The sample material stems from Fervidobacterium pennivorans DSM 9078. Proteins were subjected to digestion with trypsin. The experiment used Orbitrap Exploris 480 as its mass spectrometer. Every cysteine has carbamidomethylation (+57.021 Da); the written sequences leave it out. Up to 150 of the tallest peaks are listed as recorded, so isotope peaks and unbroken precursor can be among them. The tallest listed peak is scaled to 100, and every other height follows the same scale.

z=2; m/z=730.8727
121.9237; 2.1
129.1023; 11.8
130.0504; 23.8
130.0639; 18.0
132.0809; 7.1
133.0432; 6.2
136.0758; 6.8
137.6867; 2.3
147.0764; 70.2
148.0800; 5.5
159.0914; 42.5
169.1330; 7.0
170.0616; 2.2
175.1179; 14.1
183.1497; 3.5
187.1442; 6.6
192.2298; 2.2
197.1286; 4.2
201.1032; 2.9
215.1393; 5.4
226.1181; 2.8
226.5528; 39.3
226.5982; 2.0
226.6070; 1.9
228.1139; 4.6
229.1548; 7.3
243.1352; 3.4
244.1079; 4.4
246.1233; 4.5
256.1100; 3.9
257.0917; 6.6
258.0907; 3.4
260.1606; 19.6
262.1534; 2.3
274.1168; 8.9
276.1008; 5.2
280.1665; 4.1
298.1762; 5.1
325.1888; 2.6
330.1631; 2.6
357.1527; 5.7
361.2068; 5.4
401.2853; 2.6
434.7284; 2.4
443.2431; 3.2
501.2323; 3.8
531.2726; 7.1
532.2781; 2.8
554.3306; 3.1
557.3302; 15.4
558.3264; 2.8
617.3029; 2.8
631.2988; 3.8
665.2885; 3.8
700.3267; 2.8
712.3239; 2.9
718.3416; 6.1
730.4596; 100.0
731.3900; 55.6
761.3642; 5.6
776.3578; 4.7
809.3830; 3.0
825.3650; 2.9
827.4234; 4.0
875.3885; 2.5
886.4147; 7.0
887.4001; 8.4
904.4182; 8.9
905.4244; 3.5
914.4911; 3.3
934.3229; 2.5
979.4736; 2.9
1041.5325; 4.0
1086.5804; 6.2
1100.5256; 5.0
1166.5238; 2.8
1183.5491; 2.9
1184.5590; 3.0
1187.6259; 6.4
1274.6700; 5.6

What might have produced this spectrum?
WSTGDTKQPVTLQ (confident, 99%)

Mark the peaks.
130.0504 = y1-NH3 | 147.0764 = y1 | 148.0800 = y1 iso1 | 159.0914 = imm(W) | 169.1330 = internal PV-CO | 187.1442 = internal TL-CO | 197.1286 = internal PV | 215.1393 = internal TL | 226.1181 = internal QP | 243.1352 = y2-NH3 | 246.1233 = a2 | 256.1100 = b2-H2O | 260.1606 = y2 | 274.1168 = b2 | 280.1665 = internal PVT-H2O | 298.1762 = internal PVT | 325.1888 = internal QPV | 357.1527 = b3-H2O | 361.2068 = y3 | 501.2323 = b9++ | 557.3302 = y5 | 776.3578 = b7 | 886.4147 = b8-H2O | 887.4001 = b8-NH3 | 904.4182 = b8 | 905.4244 = b8 iso1 | 1086.5804 = y10 | 1100.5256 = b10 | 1184.5590 = b11-NH3 | 1187.6259 = y11 | 1274.6700 = y12